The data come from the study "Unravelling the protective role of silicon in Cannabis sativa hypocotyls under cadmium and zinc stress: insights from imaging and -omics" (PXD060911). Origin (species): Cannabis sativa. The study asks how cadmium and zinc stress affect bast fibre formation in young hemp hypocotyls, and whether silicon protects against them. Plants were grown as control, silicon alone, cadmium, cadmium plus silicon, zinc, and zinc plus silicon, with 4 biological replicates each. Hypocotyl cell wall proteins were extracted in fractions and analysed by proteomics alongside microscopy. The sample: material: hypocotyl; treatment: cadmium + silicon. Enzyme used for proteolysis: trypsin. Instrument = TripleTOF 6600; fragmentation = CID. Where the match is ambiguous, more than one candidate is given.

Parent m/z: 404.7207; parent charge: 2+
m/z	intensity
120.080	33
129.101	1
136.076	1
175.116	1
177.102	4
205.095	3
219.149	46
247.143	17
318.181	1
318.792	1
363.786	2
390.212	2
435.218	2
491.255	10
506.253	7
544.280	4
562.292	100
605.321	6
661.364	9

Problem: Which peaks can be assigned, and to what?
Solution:
- imm(F), 120.080
- y_1, 175.116
- a_2, 219.149
- b_2, 247.143
- b_3, 318.181
- y_3, 390.212
- y_4, 491.255
- y_5-H2O, 544.280
- y_5, 562.292
- y_6, 661.364

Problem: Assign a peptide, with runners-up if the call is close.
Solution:
1. FVATQSR: confident, 99%

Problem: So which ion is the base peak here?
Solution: The annotation at m/z 562.292 is y_5, which stands for the last 5 residues (ATQSR), charge 1+.

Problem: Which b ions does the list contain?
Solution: b2 and b3.

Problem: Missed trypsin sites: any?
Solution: There are none.